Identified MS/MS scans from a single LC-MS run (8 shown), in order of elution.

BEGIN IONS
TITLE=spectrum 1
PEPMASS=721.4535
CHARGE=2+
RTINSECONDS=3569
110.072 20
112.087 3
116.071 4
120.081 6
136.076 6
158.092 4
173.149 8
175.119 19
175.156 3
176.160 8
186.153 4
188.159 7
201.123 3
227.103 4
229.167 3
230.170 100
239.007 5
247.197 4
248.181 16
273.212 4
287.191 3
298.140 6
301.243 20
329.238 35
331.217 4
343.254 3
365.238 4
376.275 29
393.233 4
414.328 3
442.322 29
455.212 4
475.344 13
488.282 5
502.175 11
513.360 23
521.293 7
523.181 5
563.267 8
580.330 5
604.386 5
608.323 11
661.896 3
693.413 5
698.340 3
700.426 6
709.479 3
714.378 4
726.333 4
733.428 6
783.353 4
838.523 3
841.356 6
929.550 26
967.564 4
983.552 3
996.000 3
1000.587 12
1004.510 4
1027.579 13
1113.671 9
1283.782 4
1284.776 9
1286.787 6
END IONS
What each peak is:
- 376.275: y1 +K(tmt)
- 475.344: y2 +V
- 604.386: y3 +E
- 733.428: y4 +E
- 929.550: y6 +PV
- 1000.587: y7 +A
- 1113.671: y8 +I
- 329.238: b1 +(tmt)-V
- 442.322: b2 +I
- 513.360: b3 +A
- 709.479: b5 +PV
- 838.523: b6 +E
- 967.564: b7 +E
- 983.552: y7-NH3
- 301.243: a1
- 414.328: a2
- 455.212: int PVEE
- 230.170: tag ion
Match: (tmt)-VIAPVEEVK(tmt)
Reliability: firm, 99%
Also possible: none
PTMs: a TMT 6/10/11-plex tag on the N-terminus and a TMT 6/10/11-plex tag on K9

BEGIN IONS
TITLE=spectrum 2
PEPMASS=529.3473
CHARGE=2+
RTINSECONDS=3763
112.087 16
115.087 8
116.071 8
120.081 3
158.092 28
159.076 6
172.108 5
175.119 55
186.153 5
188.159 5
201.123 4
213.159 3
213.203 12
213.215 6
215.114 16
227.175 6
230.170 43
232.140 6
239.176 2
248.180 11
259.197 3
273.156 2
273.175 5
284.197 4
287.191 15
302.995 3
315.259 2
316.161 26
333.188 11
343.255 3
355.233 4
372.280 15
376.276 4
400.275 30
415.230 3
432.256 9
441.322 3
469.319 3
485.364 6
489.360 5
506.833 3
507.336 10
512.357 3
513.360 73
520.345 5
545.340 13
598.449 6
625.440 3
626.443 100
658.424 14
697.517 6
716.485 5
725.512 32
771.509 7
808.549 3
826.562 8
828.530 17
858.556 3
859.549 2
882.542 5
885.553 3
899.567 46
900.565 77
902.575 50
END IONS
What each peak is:
- 175.119: y1 +R
- 232.140: y2 +G
- 333.188: y3 +T
- 432.256: y4 +V
- 545.340: y5 +L
- 273.175: y5^2
- 658.424: y6 +L
- 771.509: y7 +L
- 287.191: b1 +(tmt)-G
- 400.275: b2 +L
- 513.360: b3 +L
- 626.443: b4 +L
- 725.512: b5 +V
- 826.562: b6 +T
- 158.092: y1-NH3
- 215.114: y2-NH3
- 316.161: y3-NH3
- 415.230: y4-NH3
- 808.549: b6-H2O
- 259.197: a1
- 372.280: a2
- 485.364: a3
- 598.449: a4
- 697.517: a5
- 520.345: precursor-H2O^2
- 159.076: int TG
- 201.123: int VT
- 213.159: int LV
- 227.175: int LL
- 112.087: R-NH3 immonium
- 230.170: tag ion
Match: (tmt)-GLLLVTGR
Reliability: firm, 99%
Also possible: none
PTMs: a TMT 6/10/11-plex tag on the N-terminus

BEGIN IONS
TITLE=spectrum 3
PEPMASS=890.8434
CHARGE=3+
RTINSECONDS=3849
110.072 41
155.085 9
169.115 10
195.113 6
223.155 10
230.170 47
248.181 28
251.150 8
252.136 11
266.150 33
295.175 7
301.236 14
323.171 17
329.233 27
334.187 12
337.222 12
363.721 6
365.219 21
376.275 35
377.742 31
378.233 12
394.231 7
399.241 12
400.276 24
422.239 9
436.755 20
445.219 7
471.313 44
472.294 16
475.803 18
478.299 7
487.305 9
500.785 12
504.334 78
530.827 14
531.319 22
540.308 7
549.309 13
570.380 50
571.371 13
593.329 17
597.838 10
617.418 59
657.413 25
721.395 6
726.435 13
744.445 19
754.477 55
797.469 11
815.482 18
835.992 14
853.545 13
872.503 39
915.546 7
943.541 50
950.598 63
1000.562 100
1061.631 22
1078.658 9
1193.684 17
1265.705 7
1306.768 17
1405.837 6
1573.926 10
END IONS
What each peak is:
- 376.275: y1 +K(tmt)
- 504.334: y2 +Q
- 617.418: y3 +I
- 754.477: y4 +H
- 377.742: y4^2
- 853.545: y5 +V
- 950.598: y6 +P
- 475.803: y6^2
- 1078.658: y7 +Q
- 1193.684: y8 +D
- 1306.768: y9 +L
- 1405.837: y10 +V
- 1573.926: y12 +PA
- 835.992: y13^2 +P
- 400.276: b2 +(tmt)-VA
- 471.313: b3 +A
- 570.380: b4 +V
- 657.413: b5 +S
- 744.445: b6 +S
- 815.482: b7 +A
- 872.503: b8 +G
- 943.541: b9 +A
- 1000.562: b10 +G
- 1265.705: b13 +PPA
- 487.305: y2-NH3
- 1061.631: y7-NH3
- 531.319: y7-NH3^2
- 726.435: b6-H2O
- 797.469: b7-H2O
- 915.546: a9
- 195.113: int PP
- 223.155: int HI-CO
- 251.150: int HI
- 252.136: int GPP
- 266.150: int PPA
- 323.171: int AGPP
- 334.187: int PVH
- 365.219: int PPAV
- 478.299: int PPAVL
- 593.329: int PPAVLD
- 110.072: H immonium
- 230.170: tag ion
Match: (tmt)-VAAVSSAGAGPPAVLDQPVHIQK(tmt)
Reliability: firm, 99%
Also possible: none
PTMs: a TMT 6/10/11-plex tag on the N-terminus and a TMT 6/10/11-plex tag on K23

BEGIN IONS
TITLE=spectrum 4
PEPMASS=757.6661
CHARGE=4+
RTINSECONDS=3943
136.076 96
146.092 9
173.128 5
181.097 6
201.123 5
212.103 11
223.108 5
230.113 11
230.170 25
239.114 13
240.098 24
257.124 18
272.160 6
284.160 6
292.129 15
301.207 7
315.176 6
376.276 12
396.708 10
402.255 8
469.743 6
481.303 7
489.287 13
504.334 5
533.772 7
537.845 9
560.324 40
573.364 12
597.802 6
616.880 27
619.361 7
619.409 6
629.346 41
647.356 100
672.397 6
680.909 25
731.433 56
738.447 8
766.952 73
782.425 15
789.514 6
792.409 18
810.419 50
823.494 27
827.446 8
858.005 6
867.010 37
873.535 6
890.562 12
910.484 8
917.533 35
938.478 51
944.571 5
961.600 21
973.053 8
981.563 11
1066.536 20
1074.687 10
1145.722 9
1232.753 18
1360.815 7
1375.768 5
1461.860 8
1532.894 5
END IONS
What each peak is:
- 376.276: y1 +K(tmt)
- 619.409: y3 +SR
- 789.514: y5 +AV
- 890.562: y6 +T
- 961.600: y7 +A
- 481.303: y7^2
- 1074.687: y8 +L
- 537.845: y8^2
- 1145.722: y9 +A
- 573.364: y9^2
- 1232.753: y10 +S
- 616.880: y10^2
- 1360.815: y11 +Q
- 680.909: y11^2
- 1461.860: y12 +T
- 731.433: y12^2
- 1532.894: y13 +A
- 766.952: y13^2
- 823.494: y14^2 +L
- 867.010: y15^2 +S
- 917.533: y16^2 +T
- 981.563: y17^2 +Q
- 301.207: b1 +(tmt)-A
- 402.255: b2 +T
- 489.287: b3 +S
- 560.324: b4 +A
- 647.356: b5 +S
- 810.419: b6 +Y
- 938.478: b7 +Q
- 1066.536: b8 +Q
- 873.535: y6-NH3
- 944.571: y7-NH3
- 672.397: y11-NH3^2
- 858.005: y15-H2O^2
- 973.053: y17-NH3^2
- 629.346: b5-H2O
- 792.409: b6-H2O
- 619.361: a5
- 782.425: a6
- 910.484: a7
- 173.128: int SL-CO
- 201.123: int SL
- 212.103: int QT-H2O
- 230.113: int QT
- 257.124: int QQ
- 272.160: int SLA
- 292.129: int YQ
- 136.076: Y immonium
- 230.170: tag ion
Match: (tmt)-ATSASYQQQTSLATQSALATAVSRK(tmt)
Reliability: firm, 99%
Also possible: none
PTMs: a TMT 6/10/11-plex tag on the N-terminus and a TMT 6/10/11-plex tag on K25

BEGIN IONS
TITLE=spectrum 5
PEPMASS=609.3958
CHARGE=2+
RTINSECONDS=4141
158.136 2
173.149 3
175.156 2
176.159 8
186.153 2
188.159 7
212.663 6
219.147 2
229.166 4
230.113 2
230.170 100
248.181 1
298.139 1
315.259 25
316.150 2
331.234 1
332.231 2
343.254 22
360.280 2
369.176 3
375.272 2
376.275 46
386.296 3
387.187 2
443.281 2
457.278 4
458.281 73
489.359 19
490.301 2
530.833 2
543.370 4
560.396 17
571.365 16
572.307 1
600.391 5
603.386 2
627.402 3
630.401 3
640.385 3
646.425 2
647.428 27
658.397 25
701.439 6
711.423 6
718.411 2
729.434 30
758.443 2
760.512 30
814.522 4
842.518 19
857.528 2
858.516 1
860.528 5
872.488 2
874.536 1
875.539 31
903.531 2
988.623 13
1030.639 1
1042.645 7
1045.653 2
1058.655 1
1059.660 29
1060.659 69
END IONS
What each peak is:
- 376.275: y1 +K(tmt)
- 489.359: y2 +I
- 560.396: y3 +A
- 647.428: y4 +S
- 760.512: y5 +L
- 875.539: y6 +D
- 343.254: b1 +(tmt)-I
- 458.281: b2 +D
- 571.365: b3 +L
- 658.397: b4 +S
- 729.434: b5 +A
- 842.518: b6 +I
- 630.401: y4-NH3
- 857.528: y6-H2O
- 858.516: y6-NH3
- 640.385: b4-H2O
- 711.423: b5-H2O
- 315.259: a1
- 543.370: a3
- 701.439: a5
- 814.522: a6
- 600.391: precursor-H2O^2
- 298.139: int DLS-H2O
- 316.150: int DLS
- 387.187: int DLSA
- 230.170: tag ion
Match: (tmt)-IDLSAIK(tmt)
Reliability: firm, 98%
Also possible: none
PTMs: a TMT 6/10/11-plex tag on the N-terminus and a TMT 6/10/11-plex tag on K7

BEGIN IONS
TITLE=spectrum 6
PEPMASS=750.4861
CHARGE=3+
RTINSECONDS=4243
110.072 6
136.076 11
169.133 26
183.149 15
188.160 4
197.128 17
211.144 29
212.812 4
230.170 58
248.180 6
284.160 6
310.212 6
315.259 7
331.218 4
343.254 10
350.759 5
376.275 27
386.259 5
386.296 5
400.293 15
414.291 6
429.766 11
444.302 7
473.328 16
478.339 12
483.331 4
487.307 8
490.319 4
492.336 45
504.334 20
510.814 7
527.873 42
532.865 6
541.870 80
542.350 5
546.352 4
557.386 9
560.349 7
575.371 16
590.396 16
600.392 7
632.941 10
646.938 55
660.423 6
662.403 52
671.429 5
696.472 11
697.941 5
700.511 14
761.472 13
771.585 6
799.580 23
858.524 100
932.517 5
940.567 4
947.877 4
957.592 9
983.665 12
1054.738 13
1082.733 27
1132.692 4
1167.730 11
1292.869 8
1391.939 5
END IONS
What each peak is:
- 376.275: y1 +K(tmt)
- 504.334: y2 +Q
- 575.371: y3 +A
- 662.403: y4 +S
- 761.472: y5 +V
- 858.524: y6 +P
- 429.766: y6^2
- 957.592: y7 +V
- 1167.730: y9 +PL
- 343.254: b1 +(tmt)-L
- 700.511: b2 +K(tmt)
- 350.759: b2^2
- 799.580: b3 +V
- 400.293: b3^2
- 983.665: b5 +PS
- 492.336: b5^2
- 1082.733: b6 +V
- 541.870: b6^2
- 590.396: b7^2 +P
- 1292.869: b8 +L
- 646.938: b8^2
- 1391.939: b9 +V
- 696.472: b9^2
- 487.307: y2-NH3
- 940.567: y7-NH3
- 483.331: b5-H2O^2
- 532.865: b6-H2O^2
- 315.259: a1
- 771.585: a3
- 1054.738: a6
- 169.133: int VP-CO
- 183.149: int PL-CO
- 197.128: int VP
- 211.144: int PL
- 284.160: int VPS
- 310.212: int VPL
- 230.170: tag ion
Match: (tmt)-LK(tmt)VPSVPLVPVSAQK(tmt)
Reliability: firm, 99%
Also possible: none
PTMs: a TMT 6/10/11-plex tag on the N-terminus, a TMT 6/10/11-plex tag on K2 and a TMT 6/10/11-plex tag on K15

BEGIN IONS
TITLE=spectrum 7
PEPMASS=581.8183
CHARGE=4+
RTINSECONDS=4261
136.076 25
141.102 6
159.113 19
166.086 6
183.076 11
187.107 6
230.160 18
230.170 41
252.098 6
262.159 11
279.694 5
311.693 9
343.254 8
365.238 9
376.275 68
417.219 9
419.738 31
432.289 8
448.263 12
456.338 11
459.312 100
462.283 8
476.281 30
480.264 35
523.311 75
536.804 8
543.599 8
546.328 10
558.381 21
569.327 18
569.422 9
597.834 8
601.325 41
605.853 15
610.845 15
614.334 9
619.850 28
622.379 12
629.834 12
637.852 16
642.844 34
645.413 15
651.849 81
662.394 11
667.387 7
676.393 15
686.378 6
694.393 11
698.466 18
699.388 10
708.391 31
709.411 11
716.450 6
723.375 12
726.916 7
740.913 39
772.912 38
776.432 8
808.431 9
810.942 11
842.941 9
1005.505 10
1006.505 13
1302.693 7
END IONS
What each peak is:
- 376.275: y1 +K(tmt)
- 523.311: y2 +M(ox)
- 262.159: y2^2
- 622.379: y3 +V
- 311.693: y3^2
- 709.411: y4 +S
- 480.264: b6^2
- 536.804: b7^2 +I
- 601.325: b8^2 +E
- 1302.693: b9 +T
- 651.849: b9^2
- 708.391: b10^2 +I
- 772.912: b11^2 +E
- 808.431: b12^2 +A
- 459.312: y2-CH4SO
- 230.160: y2-CH4SO^2
- 558.381: y3-CH4SO
- 279.694: y3-CH4SO^2
- 645.413: y4-CH4SO
- 716.450: y5-CH4SO
- 642.844: b9-H2O^2
- 699.388: b10-H2O^2
- 842.941: b13-H2O^2
- 159.113: int SV-CO
- 187.107: int SV
- 230.170: tag ion
Match: (tmt)-TIRPM(ox)DIETIEASVM(ox)K(tmt)
Reliability: firm, 99%
Also possible: none
PTMs: a TMT 6/10/11-plex tag on the N-terminus, oxidation on M5, oxidation on M15 and a TMT 6/10/11-plex tag on K16

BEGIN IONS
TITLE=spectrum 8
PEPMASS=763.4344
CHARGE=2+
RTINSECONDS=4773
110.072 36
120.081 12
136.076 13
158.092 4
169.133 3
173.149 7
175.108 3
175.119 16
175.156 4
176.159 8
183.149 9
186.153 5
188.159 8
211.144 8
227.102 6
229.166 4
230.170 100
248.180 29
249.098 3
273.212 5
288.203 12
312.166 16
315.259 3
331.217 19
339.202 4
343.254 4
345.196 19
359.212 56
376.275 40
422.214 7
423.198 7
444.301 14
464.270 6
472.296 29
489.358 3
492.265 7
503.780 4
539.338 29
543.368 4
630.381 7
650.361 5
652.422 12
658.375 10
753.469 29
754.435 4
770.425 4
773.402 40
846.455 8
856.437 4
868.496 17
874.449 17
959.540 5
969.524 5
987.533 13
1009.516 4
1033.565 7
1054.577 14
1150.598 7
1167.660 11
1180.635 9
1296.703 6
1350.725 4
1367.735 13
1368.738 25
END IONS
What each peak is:
- 376.275: y1 +K(tmt)
- 539.338: y2 +Y
- 652.422: y3 +L
- 753.469: y4 +T
- 868.496: y5 +D
- 1054.577: y6 +W
- 1167.660: y7 +L
- 359.212: b1 +(tmt)-E
- 472.296: b2 +L
- 658.375: b3 +W
- 773.402: b4 +D
- 874.449: b5 +T
- 987.533: b6 +L
- 1150.598: b7 +Y
- 856.437: b5-H2O
- 969.524: b6-H2O
- 331.217: a1
- 444.301: a2
- 630.381: a3
- 959.540: a6
- 754.435: precursor-H2O^2
- 136.076: Y immonium
- 230.170: tag ion
Match: (tmt)-ELWDTLYK(tmt)
Reliability: firm, 99%
Also possible: none
PTMs: a TMT 6/10/11-plex tag on the N-terminus and a TMT 6/10/11-plex tag on K8
Likely also present: (tmt)-DFPLSGYVELR, charge 2, m/z 762.91; its peaks: y1 175.119, y2 288.203, b2 492.265, b6 846.455, b7 1009.516, y9 1033.565, y10 1180.635

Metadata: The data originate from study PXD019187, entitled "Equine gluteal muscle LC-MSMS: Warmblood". Organism of origin: Equus caballus. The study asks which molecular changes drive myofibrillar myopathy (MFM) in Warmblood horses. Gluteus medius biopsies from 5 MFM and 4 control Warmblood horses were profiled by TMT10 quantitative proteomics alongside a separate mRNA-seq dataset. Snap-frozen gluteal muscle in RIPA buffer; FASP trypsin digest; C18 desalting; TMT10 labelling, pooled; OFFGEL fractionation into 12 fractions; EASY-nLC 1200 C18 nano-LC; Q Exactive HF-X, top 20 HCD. Recorded for this sample: strain: Warmblood; material: gluteus medius muscle; mixed groups: myofibrillar myopathy and control horses in one TMT10 set; extract: RIPA buffer protein extract, tryptic peptides. Digested with trypsin.